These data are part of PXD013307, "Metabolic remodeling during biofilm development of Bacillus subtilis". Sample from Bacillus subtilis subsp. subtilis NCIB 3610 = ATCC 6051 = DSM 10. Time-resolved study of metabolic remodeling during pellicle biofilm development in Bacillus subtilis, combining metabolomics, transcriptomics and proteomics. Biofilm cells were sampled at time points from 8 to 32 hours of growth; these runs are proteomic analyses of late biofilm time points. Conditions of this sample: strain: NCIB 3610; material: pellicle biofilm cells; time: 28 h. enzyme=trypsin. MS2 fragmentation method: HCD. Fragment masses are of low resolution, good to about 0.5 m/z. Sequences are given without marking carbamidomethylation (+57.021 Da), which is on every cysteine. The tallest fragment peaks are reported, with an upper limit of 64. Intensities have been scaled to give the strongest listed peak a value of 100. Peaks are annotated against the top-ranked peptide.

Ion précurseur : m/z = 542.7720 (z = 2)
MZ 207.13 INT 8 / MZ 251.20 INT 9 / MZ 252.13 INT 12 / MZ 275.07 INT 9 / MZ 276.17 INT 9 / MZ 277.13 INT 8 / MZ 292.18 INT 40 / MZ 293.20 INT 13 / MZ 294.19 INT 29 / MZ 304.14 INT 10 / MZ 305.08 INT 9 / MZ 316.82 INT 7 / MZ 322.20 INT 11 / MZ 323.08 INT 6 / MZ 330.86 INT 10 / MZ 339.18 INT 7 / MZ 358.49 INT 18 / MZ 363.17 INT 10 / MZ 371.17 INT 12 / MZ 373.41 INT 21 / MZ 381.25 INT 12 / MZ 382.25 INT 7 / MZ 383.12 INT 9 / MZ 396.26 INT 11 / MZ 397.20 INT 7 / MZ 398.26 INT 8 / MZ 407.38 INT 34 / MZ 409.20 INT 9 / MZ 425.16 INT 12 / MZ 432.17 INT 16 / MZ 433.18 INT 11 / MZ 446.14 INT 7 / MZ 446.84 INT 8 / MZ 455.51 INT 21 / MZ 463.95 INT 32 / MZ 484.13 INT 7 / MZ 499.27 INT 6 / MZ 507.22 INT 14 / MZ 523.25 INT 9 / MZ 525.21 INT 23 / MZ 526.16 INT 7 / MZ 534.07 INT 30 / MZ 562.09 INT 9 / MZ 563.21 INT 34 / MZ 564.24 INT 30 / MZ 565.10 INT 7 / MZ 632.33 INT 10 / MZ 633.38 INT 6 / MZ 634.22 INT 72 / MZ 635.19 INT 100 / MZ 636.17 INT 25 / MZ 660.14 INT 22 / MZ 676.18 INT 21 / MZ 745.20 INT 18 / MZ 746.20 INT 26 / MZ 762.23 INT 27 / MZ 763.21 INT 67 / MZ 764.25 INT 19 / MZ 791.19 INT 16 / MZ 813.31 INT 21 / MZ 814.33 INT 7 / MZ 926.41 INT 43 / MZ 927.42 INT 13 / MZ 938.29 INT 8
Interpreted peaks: y(2) at 294.19 | y(3) at 425.16 | y(4) at 562.09 | y(5) at 676.18 | y(6) at 813.31 | y(6)++ at 407.38 | y(7) at 926.41 | y(7)++ at 463.95 | y(8)++ at 507.22 | b(4) at 409.20 | b(5) at 523.25 | b(6) at 660.14 | b(7) at 791.19 | b(8) at 938.29 | prec-H2O++ at 534.07 | y(6) M+1 at 814.33 | y(7) M+1 at 927.42
Proposed peptides:
1. ASLHNHMFK [very strong, 99%]
Modified residues: none; Monoisotopic mass: 1083.5284 Da; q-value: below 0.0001; From protein: Asparagine synthetase [glutamine-hydrolyzing] 2 (asnH, P42113); Location: 88-96; Species: Bacillus subtilis; Stretches of unproven order: none